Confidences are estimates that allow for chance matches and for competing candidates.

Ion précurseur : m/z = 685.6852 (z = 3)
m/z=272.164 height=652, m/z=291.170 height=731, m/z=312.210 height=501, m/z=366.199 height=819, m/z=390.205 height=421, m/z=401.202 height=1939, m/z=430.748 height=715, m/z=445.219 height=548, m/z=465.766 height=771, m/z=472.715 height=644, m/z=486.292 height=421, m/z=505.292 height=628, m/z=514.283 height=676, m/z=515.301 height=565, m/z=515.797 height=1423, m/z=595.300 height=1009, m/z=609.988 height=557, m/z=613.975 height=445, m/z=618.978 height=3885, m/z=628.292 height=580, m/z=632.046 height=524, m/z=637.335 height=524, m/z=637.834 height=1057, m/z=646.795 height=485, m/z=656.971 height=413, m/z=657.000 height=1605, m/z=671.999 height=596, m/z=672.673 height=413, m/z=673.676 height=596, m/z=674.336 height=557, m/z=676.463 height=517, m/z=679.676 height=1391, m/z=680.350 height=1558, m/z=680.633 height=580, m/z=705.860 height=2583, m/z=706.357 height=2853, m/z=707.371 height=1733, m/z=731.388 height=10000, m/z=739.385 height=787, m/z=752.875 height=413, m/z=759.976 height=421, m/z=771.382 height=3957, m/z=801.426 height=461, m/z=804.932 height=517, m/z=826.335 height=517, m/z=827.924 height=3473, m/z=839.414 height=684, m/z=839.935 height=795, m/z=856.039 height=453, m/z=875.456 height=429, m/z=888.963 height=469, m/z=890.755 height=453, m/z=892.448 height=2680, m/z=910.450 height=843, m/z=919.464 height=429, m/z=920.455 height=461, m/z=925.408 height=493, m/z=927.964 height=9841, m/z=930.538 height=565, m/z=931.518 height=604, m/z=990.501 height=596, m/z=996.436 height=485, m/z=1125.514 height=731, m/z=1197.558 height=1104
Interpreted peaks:
731.39 y7+
927.96 y17++
771.38 y14++
618.98 y17+++
827.92 y15++
706.36 y13++ 13C
892.45 y16++
705.86 y13++
401.20 b4+
679.68 precursor-H2O+++
595.30 y16+++
366.20 y7++
465.77 y9++
291.17 y3+
1125.51 b10+
514.28 b5+
272.16 b3+
505.29 y5+
515.30 y10++
930.54 y9+
637.34 y12++
919.46 y17-NH3++
486.29 a5+
Call: SLAELMHEDVAKPEITGSK
Estimated probability: 0.99
Mods: none

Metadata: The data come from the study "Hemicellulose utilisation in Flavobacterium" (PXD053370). In terms of species, the sample is from Flavobacterium sp. F52. Experimental condition: strain: DSM2064 (UW101); material: whole cells; medium: minimal A medium with xyloglucan. The proteins were cleaved with trypsin. Run on Orbitrap Fusion.